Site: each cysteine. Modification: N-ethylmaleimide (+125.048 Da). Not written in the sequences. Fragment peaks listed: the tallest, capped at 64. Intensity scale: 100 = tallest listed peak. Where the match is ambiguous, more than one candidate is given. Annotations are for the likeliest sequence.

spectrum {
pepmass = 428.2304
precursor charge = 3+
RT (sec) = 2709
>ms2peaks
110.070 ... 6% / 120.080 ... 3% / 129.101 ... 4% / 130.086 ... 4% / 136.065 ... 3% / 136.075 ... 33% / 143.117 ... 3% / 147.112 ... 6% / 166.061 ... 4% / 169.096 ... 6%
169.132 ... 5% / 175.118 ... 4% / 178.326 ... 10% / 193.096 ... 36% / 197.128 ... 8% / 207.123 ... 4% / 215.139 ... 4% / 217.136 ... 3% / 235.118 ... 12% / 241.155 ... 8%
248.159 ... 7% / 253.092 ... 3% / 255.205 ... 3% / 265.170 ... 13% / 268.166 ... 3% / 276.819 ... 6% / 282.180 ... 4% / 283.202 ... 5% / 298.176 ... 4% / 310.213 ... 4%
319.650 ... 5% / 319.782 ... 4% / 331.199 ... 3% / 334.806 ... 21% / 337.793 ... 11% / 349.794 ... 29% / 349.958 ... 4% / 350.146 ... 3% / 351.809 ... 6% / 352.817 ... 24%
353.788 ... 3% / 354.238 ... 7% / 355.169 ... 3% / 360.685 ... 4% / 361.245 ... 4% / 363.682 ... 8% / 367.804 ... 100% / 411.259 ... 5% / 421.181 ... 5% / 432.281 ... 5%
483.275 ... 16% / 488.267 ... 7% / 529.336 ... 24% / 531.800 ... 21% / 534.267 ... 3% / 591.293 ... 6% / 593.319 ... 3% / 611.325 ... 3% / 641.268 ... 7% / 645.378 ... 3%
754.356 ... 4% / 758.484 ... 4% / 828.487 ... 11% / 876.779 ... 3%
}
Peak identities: y1 147.112, y2 248.159, y3 361.245, y4 432.281, y5 529.336, y5(2+) 265.170, y8 828.487, y9(2+) 483.275, y10(2+) 531.800, b6 641.268, b7 754.356, y1-H2O 129.101, y1-NH3 130.086, a2 193.096, ALP internal 282.180, PHD internal 350.146, PHDA internal 421.181, PHDAL internal 534.267, immonium H 110.070, immonium Y 136.075
Top candidate: GYPHDALPALTK, probability 99%
Chemical formula: C59H91N15O17
Calculated monoisotopic mass: 1281.6717 Da
Explained intensity: 37%
Bonds covered: 9 of 11
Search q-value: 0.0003
Measured neutral mass: 1281.669 Da
Order not fixed by the main ion series: G1-Y2, D5-A6

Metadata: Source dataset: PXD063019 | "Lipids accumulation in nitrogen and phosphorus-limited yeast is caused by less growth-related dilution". The study's record names Yarrowia lipolytica and Rhodotorula toruloides. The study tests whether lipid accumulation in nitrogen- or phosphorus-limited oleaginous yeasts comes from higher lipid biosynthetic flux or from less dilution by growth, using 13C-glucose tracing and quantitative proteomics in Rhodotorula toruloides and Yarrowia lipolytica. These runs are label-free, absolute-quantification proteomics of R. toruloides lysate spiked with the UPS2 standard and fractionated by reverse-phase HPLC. The protein sample was treated with trypsin for digestion. For these spectra the fragmentation method was HCD.